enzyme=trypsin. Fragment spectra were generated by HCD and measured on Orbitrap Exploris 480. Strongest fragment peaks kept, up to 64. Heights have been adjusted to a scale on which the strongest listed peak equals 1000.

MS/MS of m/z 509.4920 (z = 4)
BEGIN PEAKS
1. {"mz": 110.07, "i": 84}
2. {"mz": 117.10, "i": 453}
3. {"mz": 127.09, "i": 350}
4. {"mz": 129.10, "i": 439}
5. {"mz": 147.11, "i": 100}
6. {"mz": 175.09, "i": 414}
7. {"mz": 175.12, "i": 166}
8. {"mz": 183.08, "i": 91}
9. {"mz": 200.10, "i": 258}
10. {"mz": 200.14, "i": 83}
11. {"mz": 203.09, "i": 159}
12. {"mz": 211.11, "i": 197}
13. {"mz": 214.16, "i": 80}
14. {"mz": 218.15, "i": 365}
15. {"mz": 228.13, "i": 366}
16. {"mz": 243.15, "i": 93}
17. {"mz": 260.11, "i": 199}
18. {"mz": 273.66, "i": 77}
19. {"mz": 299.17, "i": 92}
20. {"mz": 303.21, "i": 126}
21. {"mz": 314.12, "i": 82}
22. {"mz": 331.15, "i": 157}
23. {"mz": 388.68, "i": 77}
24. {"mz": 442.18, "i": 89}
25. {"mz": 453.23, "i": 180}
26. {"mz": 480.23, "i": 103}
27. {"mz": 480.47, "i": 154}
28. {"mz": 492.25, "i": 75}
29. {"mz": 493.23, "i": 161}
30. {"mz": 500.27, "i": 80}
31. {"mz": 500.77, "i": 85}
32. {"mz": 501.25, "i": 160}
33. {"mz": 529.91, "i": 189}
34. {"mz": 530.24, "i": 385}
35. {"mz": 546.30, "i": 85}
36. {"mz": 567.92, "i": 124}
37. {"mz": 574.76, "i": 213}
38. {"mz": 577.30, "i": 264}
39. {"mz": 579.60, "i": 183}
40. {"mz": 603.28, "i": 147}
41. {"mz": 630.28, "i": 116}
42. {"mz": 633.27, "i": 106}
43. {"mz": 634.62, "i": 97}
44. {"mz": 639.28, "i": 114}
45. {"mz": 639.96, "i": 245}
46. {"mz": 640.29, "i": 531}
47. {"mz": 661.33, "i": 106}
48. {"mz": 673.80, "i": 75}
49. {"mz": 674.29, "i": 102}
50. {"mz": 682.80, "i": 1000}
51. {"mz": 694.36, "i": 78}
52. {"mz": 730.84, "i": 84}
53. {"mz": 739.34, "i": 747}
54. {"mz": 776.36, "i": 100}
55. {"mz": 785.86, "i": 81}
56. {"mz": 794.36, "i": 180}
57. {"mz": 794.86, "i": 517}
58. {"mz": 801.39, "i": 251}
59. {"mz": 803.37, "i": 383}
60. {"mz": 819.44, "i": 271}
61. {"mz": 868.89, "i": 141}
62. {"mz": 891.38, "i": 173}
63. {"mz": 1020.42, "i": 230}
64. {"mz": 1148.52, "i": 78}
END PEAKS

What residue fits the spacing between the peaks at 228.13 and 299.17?
Delta = 71.04; match: alanine (A) (residue mass 71.04).

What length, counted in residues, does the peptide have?
Its length is 17 residues.

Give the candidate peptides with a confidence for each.
1. VQAMQISEKEDDDNEKR: 99%

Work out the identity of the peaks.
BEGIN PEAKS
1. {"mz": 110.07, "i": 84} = n/a
2. {"mz": 117.10, "i": 453} = n/a
3. {"mz": 127.09, "i": 350} = n/a
4. {"mz": 129.10, "i": 439} = n/a
5. {"mz": 147.11, "i": 100} = n/a
6. {"mz": 175.09, "i": 414} = internal AM-28
7. {"mz": 175.12, "i": 166} = y1
8. {"mz": 183.08, "i": 91} = n/a
9. {"mz": 200.10, "i": 258} = internal QA
10. {"mz": 200.14, "i": 83} = a2
11. {"mz": 203.09, "i": 159} = internal AM
12. {"mz": 211.11, "i": 197} = b2-17
13. {"mz": 214.16, "i": 80} = n/a
14. {"mz": 218.15, "i": 365} = n/a
15. {"mz": 228.13, "i": 366} = b2
16. {"mz": 243.15, "i": 93} = n/a
17. {"mz": 260.11, "i": 199} = internal MQ
18. {"mz": 273.66, "i": 77} = y4^2
19. {"mz": 299.17, "i": 92} = b3
20. {"mz": 303.21, "i": 126} = y2
21. {"mz": 314.12, "i": 82} = n/a
22. {"mz": 331.15, "i": 157} = internal QAM
23. {"mz": 388.68, "i": 77} = y6^2
24. {"mz": 442.18, "i": 89} = n/a
25. {"mz": 453.23, "i": 180} = n/a
26. {"mz": 480.23, "i": 103} = n/a
27. {"mz": 480.47, "i": 154} = n/a
28. {"mz": 492.25, "i": 75} = n/a
29. {"mz": 493.23, "i": 161} = y12^3
30. {"mz": 500.27, "i": 80} = n/a
31. {"mz": 500.77, "i": 85} = n/a
32. {"mz": 501.25, "i": 160} = n/a
33. {"mz": 529.91, "i": 189} = n/a
34. {"mz": 530.24, "i": 385} = n/a
35. {"mz": 546.30, "i": 85} = y4
36. {"mz": 567.92, "i": 124} = n/a
37. {"mz": 574.76, "i": 213} = y9^2
38. {"mz": 577.30, "i": 264} = n/a
39. {"mz": 579.60, "i": 183} = y14^3
40. {"mz": 603.28, "i": 147} = y15^3
41. {"mz": 630.28, "i": 116} = y10-18^2
42. {"mz": 633.27, "i": 106} = n/a
43. {"mz": 634.62, "i": 97} = n/a
44. {"mz": 639.28, "i": 114} = y10^2
45. {"mz": 639.96, "i": 245} = n/a
46. {"mz": 640.29, "i": 531} = n/a
47. {"mz": 661.33, "i": 106} = y5
48. {"mz": 673.80, "i": 75} = y11-18^2
49. {"mz": 674.29, "i": 102} = y11-17^2
50. {"mz": 682.80, "i": 1000} = y11^2
51. {"mz": 694.36, "i": 78} = n/a
52. {"mz": 730.84, "i": 84} = y12-17^2
53. {"mz": 739.34, "i": 747} = y12^2
54. {"mz": 776.36, "i": 100} = y6
55. {"mz": 785.86, "i": 81} = n/a
56. {"mz": 794.36, "i": 180} = y13-18^2
57. {"mz": 794.86, "i": 517} = y13-17^2
58. {"mz": 801.39, "i": 251} = n/a
59. {"mz": 803.37, "i": 383} = y13^2
60. {"mz": 819.44, "i": 271} = n/a
61. {"mz": 868.89, "i": 141} = y14^2
62. {"mz": 891.38, "i": 173} = y7
63. {"mz": 1020.42, "i": 230} = y8
64. {"mz": 1148.52, "i": 78} = y9
END PEAKS

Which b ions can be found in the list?
b2 and b3.

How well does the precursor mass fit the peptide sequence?
The expected m/z is 509.4904, making the error +3.2 ppm.

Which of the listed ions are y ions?
y1, y2, y4, y5, y6, y7, y8, y9, y10, y11, y12, y13, y14 and y15.